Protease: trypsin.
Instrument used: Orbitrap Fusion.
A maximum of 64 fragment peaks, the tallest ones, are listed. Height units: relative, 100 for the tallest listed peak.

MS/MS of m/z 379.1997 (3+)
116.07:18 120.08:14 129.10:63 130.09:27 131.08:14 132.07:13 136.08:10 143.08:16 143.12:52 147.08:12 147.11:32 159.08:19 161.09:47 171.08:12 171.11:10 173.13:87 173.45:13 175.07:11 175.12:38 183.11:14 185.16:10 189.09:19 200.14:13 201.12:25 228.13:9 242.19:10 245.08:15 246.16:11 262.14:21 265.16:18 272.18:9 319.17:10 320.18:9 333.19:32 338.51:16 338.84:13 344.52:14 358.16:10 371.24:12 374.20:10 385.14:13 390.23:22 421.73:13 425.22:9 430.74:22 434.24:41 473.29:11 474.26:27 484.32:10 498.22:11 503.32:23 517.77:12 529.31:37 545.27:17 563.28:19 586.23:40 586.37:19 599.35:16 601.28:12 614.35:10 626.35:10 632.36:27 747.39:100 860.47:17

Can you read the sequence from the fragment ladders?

Precursor at m/z 379.1997 and 3+, hence neutral mass 1134.577 Da.

The y series goes from the C-terminus, and its starting value is water plus a proton (19.018):
y1 147.11: +128.09 = K
y2 262.14: +115.03 = D
y3 390.23: +128.09 = K
y4 503.32: +113.09 = L/I
y5 632.36: +129.04 = E
y6 747.39: +115.03 = D
y7 860.47: +113.08 = L/I
MH+ minus the last y ion: 275.11 = a gap that could be F + Q, or K + M(+15.99)

So far the sequence reads (275.11 Da)LDELKDK, with masses in place of the unread parts. Any L could be I.

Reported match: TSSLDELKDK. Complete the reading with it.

275.11 = TSS (calculated 275.112)
Total: 1134.577 Da calculated, 1134.577 Da from the precursor.

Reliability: firm
Annotation: 129.10 y1-H2O, 130.09 y1-NH3, 147.11 y1, 161.09 a2, 171.08 b2-H2O, 189.09 b2, 262.14 y2, 358.16 int. LDE, 374.20 y6²⁺, 390.23 y3, 421.73 y7-H2O²⁺, 430.74 y7²⁺, 474.26 y8²⁺, 503.32 y4, 517.77 y9²⁺, 614.35 y5-H2O, 632.36 y5, 747.39 y6, 860.47 y7